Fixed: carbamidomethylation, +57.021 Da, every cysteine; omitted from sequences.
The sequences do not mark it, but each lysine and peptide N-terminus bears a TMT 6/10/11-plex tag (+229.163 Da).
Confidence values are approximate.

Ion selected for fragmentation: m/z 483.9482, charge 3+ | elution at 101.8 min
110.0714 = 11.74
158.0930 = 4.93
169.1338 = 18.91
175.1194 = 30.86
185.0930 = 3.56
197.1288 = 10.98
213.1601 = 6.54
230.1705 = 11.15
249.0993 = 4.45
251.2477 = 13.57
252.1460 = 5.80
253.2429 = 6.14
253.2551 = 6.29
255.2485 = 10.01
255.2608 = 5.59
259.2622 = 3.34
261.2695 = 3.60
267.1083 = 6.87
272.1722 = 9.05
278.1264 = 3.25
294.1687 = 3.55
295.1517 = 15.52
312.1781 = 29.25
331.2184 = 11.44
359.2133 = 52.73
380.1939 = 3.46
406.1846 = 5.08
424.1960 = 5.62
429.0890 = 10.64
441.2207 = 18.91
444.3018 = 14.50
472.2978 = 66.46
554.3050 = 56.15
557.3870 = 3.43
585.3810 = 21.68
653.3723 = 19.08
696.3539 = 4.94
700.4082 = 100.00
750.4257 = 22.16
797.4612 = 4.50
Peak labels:
mz,ion
175.12,y1
312.18,y2
441.22,y3
554.31,y4
653.37,y5
750.43,y6
359.21,b1
472.30,b2
585.38,b3
700.41,b4
797.46,b5
158.09,y1-NH3
294.17,y2-H2O
295.15,y2-NH3
424.20,y3-NH3
331.22,a1
444.30,a2
557.39,a3
169.13,internal-PV-CO
197.13,internal-PV
213.16,internal-VI
249.10,internal-EH-H2O
267.11,internal-EH
380.19,internal-IEH
110.07,immonium H
230.17,whole tag
Matches:
1) ELLDPVIEHR, 99%
Mods: only the fixed ones; Chemical formula: C62[13C]4H109N16[15N]O19; Monoisotopic mass: 1448.8190 Da; Error: +2.6 ppm; Explained intensity: 86%; Backbone bonds with an ion: 9 of 9; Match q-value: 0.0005; Protein: creatine kinase (CKB, A0A3Q2DAT8); Location: 87-96; Organism: Cyprinodon variegatus; Precursor neutral mass: 1448.823 Da

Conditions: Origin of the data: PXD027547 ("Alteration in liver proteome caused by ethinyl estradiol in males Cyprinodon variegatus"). Organism(s): Cyprinodon variegatus. Conditions of this sample: run type: fraction series; material: liver; sex: male; TMT mix: 5 ethinyl estradiol 100 ng/L pools and 5 solvent control (DMSO) pools; time: 7 days exposure. Proteins were digested with trypsin. For these measurements the instrument was LTQ Orbitrap Elite.